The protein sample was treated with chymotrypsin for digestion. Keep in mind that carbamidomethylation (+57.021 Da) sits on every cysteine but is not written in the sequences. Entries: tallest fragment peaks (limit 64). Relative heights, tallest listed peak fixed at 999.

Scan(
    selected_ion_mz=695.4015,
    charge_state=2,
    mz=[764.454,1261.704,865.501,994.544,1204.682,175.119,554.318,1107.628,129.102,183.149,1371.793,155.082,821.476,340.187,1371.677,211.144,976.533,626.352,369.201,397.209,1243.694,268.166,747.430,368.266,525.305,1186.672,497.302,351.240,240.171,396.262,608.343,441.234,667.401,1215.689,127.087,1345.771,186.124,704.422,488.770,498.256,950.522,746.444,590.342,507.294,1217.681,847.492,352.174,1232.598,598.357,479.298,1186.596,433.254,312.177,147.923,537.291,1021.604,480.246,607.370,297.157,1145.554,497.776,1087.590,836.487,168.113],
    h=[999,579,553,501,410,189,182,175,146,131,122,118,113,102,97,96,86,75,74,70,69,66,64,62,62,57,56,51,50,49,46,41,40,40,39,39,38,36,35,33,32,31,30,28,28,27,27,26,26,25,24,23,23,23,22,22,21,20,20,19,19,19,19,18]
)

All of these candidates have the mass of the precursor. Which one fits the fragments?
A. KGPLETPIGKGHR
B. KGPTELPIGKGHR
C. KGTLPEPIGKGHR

A; KGPLETPIGKGHR. Count of matched b and y ions: 21 for A, 16 for B and 15 for C.

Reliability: 0.99
Peak assignments:
127.09  GP-CO internal
155.08  GP internal
168.11  b2-H2O
175.12  y1
183.15  PL-CO internal
186.12  b2
211.14  PL internal
268.17  GPL internal
312.18  y2
340.19  PLE internal
352.17  y3-NH3
368.27  a4
369.20  y3
396.26  b4
397.21  GPLE internal
433.25  y8²⁺
441.23  PLET internal
488.77  y9-H2O²⁺
497.78  y9²⁺
507.29  b5-H2O
525.31  b5
537.29  y5-NH3
554.32  y5
590.34  PIGKGH internal
598.36  a6
608.34  b12²⁺
626.35  b6
667.40  y6
747.43  y7-NH3
764.45  y7
836.49  b8
847.49  y8-H2O
865.50  y8
976.53  y9-H2O
994.54  y9
1021.60  b10
1107.63  y10
1186.67  y11-H2O
1204.68  y11
1215.69  b12
1243.69  y12-H2O
1261.70  y12